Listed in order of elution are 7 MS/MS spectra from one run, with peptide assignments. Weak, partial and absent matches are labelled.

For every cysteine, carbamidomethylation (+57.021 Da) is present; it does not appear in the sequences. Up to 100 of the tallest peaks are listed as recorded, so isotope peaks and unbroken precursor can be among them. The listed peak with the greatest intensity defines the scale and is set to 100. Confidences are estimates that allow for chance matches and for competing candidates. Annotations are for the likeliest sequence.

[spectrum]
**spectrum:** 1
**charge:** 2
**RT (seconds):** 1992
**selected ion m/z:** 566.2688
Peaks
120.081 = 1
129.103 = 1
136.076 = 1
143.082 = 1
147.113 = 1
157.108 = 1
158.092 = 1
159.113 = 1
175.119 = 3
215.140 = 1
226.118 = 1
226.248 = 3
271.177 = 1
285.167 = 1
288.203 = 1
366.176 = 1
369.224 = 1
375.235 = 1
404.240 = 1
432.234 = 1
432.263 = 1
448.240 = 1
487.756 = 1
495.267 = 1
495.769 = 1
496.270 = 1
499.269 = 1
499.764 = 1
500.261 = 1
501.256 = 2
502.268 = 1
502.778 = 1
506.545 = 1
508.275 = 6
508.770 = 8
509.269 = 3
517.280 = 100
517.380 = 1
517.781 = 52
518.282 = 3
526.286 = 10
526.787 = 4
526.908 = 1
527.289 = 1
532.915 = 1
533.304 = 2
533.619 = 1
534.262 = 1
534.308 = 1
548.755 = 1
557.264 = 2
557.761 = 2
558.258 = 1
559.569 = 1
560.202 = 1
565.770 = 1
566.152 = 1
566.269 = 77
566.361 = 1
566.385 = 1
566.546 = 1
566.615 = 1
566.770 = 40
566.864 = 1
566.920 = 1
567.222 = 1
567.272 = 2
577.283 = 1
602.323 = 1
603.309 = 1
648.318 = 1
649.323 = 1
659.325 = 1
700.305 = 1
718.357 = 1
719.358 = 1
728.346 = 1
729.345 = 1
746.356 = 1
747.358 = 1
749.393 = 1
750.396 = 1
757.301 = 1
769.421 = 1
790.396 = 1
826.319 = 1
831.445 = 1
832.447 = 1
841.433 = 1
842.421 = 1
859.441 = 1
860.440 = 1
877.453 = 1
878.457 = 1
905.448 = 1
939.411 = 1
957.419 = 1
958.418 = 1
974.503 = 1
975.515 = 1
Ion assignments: immonium F at 120.081, y1-H2O+ at 157.108, y1-NH3+ at 158.092, y1+ at 175.119, b2+ at 285.167, a3+ at 404.240, b3+ at 432.234, b4-H3PO4+ at 501.256, precursor-H3PO4++ at 517.280, precursor-H3PO4++ isotope at 517.781, precursor-H3PO4++ 2nd isotope at 518.282, y4+ at 533.304, y4+ isotope at 534.308, precursor-H2O++ at 557.264, precursor-H2O++ isotope at 557.761, precursor-H2O++ 2nd isotope at 558.258, precursor++ at 566.269, y5-H3PO4+ at 602.323, y5+ at 700.305, y6-H3PO4+ at 749.393, y6-H3PO4+ isotope at 750.396, b7-H3PO4+ at 859.441, b7-H3PO4+ isotope at 860.440, y7-H3PO4+ at 877.453, y7-H3PO4+ isotope at 878.457, b7-H2O+ at 939.411, b7+ at 957.419, y7-NH3+ at 958.418
Candidate peptides:
1) RQFS[Phospho]EKTR (probable, 95%)
Chemical formula: C44H75N16O17P
Cleavages seen: 4 of 7
Precursor neutral mass: 1130.523 Da

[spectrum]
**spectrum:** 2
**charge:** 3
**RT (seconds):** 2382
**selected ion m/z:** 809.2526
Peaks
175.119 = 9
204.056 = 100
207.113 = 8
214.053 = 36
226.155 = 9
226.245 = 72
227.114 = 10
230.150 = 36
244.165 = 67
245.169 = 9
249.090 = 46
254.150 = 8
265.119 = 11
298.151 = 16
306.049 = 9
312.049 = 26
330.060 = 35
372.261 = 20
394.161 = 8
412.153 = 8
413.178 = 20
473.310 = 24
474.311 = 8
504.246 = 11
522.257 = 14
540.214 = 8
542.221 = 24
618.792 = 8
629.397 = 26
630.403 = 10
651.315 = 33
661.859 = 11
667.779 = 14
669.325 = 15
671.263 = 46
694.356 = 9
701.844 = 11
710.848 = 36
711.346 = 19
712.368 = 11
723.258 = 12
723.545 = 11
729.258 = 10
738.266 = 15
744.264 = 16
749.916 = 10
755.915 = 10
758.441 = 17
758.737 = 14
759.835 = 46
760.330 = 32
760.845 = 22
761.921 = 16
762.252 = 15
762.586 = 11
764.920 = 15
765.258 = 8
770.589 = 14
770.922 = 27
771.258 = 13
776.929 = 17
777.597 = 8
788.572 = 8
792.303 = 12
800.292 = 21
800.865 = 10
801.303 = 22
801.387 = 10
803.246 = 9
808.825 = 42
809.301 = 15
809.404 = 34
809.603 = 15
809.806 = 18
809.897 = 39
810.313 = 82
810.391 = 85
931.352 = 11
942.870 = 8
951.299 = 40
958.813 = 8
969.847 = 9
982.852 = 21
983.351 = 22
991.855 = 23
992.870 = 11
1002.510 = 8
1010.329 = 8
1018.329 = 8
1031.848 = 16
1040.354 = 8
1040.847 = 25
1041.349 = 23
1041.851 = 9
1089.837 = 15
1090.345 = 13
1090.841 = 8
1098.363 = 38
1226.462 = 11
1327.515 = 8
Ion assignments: -
Candidate peptides: unknown
Precursor neutral mass: 2424.736 Da

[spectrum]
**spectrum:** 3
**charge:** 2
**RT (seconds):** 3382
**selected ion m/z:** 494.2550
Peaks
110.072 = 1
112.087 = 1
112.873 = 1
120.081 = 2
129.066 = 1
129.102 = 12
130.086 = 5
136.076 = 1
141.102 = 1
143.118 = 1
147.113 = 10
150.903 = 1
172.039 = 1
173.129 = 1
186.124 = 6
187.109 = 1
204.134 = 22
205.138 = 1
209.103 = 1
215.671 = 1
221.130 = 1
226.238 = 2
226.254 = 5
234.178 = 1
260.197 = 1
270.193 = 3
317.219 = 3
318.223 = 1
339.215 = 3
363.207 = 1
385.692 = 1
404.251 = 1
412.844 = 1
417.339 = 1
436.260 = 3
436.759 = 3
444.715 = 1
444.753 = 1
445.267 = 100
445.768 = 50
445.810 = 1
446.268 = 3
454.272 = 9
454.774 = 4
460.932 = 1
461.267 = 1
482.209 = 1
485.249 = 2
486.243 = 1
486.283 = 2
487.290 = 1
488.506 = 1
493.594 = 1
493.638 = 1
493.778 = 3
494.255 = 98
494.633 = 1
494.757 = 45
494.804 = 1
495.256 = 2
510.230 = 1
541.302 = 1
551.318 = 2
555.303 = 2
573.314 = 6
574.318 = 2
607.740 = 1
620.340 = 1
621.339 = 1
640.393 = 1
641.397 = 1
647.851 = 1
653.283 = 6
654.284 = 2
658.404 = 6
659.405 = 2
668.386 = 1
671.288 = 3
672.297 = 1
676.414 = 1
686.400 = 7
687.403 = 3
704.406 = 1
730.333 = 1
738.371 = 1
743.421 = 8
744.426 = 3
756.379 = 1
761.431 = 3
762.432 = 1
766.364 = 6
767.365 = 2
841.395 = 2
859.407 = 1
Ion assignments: immonium R-NH3 at 112.087, immonium F at 120.081, y1-H2O+ at 129.102, y1-NH3+ at 130.086, y1+ at 147.113, y2-H2O+ at 186.124, y2-NH3+ at 187.109, y2+ at 204.134, y2+ isotope at 205.138, b2+ at 270.193, y3+ at 317.219, y3+ isotope at 318.223, b3-H3PO4+ at 339.215, y4+ at 404.251, precursor-H3PO4++ at 445.267, precursor-H3PO4++ isotope at 445.768, precursor-H3PO4++ 2nd isotope at 446.268, precursor-H2O++ at 485.249, b4-H3PO4+ at 486.283, b4-H3PO4+ isotope at 487.290, precursor++ at 494.255, precursor++ isotope at 494.757, precursor++ 2nd isotope at 495.256, y5+ at 551.318, b5-H3PO4+ at 573.314, b5-H3PO4+ isotope at 574.318, y6-H3PO4+ at 620.340, y6-H3PO4+ isotope at 621.339, b5-H2O+ at 653.283, b5-H2O+ isotope at 654.284, b5+ at 671.288, b5+ isotope at 672.297, b6-H3PO4+ at 686.400, b6-H3PO4+ isotope at 687.403, b7-H3PO4+ at 743.421, b7-H3PO4+ isotope at 744.426, b6-H2O+ at 766.364, b6-H2O+ isotope at 767.365, b7+ at 841.395
Candidate peptides:
1) RLS[Phospho]FSIGK (secure, 98%)
Chemical formula: C41H71N12O14P
Cleavages seen: 6 of 7
Precursor neutral mass: 986.495 Da

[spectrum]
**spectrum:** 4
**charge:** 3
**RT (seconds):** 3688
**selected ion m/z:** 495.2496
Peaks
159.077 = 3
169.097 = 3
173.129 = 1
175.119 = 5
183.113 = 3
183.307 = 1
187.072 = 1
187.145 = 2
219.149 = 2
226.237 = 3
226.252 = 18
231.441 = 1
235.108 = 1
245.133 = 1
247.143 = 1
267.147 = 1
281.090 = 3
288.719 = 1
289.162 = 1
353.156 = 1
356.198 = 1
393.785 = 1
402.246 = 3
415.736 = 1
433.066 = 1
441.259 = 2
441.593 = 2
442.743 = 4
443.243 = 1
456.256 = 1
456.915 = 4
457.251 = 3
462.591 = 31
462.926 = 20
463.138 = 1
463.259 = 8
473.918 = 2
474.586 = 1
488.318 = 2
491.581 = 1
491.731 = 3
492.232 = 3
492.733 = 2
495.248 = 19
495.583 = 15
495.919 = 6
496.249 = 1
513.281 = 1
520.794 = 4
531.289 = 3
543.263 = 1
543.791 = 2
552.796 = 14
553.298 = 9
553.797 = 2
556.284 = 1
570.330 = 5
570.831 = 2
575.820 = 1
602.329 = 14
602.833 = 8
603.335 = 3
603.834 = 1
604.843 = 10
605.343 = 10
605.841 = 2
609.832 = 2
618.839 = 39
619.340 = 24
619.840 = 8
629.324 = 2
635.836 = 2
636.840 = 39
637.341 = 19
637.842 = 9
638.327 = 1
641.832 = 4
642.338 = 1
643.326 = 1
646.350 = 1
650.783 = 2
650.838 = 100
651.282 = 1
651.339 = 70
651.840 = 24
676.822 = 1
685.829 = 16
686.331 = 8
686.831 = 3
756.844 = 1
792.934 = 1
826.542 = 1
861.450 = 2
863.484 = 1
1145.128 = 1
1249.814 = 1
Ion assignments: y1+ at 175.119, b2-H3PO4+ at 183.113, b2+ at 281.090, precursor-H3PO4+++ at 462.591, precursor-H3PO4+++ isotope at 462.926, precursor-H3PO4+++ 2nd isotope at 463.259, precursor-CH4SO+++ at 473.918, y4+ at 488.318, precursor+++ at 495.248, precursor+++ isotope at 495.583, precursor+++ 2nd isotope at 495.919, precursor+++ 3rd isotope at 496.249, y9-CH4SO++ at 520.794, y9-H2O++ at 543.791, y9++ at 552.796, y9++ isotope at 553.298, y9++ 2nd isotope at 553.797, y10-CH4SO++ at 570.330, y10-CH4SO++ isotope at 570.831, y10++ at 602.329, y10++ isotope at 602.833, y10++ 2nd isotope at 603.335, y10++ 3rd isotope at 603.834, y11-H3PO4++ at 636.840, y11-H3PO4++ isotope at 637.341, y11-H3PO4++ 2nd isotope at 637.842, y11-H2O++ at 676.822, y11++ at 685.829, y11++ isotope at 686.331, y11++ 2nd isotope at 686.831, y7+ at 861.450
Candidate peptides:
1) IS[Phospho]VSRPEM[Oxidation]SLIR (probable, 85%)
Chemical formula: C59H107N18O22PS
Cleavages seen: 6 of 11
Precursor neutral mass: 1482.727 Da

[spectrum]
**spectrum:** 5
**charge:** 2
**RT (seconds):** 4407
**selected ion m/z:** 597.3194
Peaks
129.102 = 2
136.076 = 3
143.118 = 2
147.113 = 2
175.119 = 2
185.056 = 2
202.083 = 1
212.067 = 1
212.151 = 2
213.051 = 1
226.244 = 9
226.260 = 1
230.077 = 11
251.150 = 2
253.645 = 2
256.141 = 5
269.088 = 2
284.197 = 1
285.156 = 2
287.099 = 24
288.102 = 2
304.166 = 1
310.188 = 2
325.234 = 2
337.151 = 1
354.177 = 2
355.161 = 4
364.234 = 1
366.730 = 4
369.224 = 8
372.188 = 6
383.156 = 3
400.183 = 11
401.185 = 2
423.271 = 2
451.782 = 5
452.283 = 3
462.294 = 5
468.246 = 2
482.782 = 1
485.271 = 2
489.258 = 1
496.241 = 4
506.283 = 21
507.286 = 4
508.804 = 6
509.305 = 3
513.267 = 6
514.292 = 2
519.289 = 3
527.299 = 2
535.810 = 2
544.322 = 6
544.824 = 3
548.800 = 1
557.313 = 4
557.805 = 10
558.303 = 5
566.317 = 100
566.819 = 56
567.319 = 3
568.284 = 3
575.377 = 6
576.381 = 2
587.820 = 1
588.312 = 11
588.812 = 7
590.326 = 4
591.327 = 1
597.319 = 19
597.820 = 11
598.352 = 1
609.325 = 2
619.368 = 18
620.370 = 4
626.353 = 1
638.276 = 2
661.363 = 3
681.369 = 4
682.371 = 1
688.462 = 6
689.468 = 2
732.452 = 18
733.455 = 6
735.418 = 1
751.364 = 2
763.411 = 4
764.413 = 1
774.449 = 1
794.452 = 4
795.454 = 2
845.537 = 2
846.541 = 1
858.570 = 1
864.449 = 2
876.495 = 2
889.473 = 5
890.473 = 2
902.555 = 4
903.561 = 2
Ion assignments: -
Candidate peptides: unidentified
Precursor neutral mass: 1192.624 Da

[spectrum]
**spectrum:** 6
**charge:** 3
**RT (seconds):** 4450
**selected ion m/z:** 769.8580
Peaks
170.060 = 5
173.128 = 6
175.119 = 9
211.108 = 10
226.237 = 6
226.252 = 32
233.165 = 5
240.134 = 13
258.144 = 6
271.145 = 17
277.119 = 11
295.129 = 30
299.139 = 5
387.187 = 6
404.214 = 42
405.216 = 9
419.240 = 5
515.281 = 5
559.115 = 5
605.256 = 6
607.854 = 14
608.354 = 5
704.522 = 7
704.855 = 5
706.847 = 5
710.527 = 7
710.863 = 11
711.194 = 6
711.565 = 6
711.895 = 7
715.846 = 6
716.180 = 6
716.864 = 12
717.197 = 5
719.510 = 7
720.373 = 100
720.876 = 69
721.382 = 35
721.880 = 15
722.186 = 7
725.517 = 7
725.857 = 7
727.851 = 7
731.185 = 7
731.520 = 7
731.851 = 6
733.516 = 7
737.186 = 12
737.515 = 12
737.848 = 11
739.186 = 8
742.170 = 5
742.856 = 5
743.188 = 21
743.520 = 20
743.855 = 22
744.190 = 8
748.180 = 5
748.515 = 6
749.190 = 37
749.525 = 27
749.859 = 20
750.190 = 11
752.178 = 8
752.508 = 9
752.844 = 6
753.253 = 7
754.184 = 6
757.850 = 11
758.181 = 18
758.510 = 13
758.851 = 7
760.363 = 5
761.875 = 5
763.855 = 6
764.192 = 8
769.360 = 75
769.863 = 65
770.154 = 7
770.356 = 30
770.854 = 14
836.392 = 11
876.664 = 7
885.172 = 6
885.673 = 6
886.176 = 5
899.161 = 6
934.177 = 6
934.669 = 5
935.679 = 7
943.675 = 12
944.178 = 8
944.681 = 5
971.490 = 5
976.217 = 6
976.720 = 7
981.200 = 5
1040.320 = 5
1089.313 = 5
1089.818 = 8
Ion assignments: -
Candidate peptides: unknown
Precursor neutral mass: 2306.552 Da

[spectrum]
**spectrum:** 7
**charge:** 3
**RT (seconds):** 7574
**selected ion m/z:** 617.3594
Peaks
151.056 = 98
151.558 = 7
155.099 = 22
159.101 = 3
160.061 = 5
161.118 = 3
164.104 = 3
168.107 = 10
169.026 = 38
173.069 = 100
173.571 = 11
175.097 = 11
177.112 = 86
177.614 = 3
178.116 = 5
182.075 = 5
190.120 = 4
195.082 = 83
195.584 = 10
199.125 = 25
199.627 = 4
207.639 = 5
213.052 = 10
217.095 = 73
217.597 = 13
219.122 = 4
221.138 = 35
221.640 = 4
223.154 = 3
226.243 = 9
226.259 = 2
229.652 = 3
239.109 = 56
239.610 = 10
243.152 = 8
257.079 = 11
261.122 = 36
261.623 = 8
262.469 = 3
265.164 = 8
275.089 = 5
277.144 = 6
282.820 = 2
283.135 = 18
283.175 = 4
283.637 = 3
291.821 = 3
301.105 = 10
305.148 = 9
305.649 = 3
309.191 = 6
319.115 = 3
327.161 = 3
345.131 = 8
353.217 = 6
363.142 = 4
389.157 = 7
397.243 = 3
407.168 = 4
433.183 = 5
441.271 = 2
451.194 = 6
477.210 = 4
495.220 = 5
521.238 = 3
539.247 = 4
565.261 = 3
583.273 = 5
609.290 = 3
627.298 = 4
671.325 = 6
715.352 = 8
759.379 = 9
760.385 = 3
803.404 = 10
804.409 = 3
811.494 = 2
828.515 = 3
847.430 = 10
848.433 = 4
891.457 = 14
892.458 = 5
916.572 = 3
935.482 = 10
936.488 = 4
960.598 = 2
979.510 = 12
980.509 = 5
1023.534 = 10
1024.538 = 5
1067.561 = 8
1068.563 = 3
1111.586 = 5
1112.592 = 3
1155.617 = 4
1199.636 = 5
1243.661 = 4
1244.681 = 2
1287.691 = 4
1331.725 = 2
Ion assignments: -
Candidate peptides: none found
Precursor neutral mass: 1849.056 Da

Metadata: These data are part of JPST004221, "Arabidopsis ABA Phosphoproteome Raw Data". Species sampled: Arabidopsis thaliana. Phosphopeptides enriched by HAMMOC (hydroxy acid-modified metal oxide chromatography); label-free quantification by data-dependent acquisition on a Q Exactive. The protein sample was treated with trypsin for digestion. Acquisition: HCD on Q Exactive.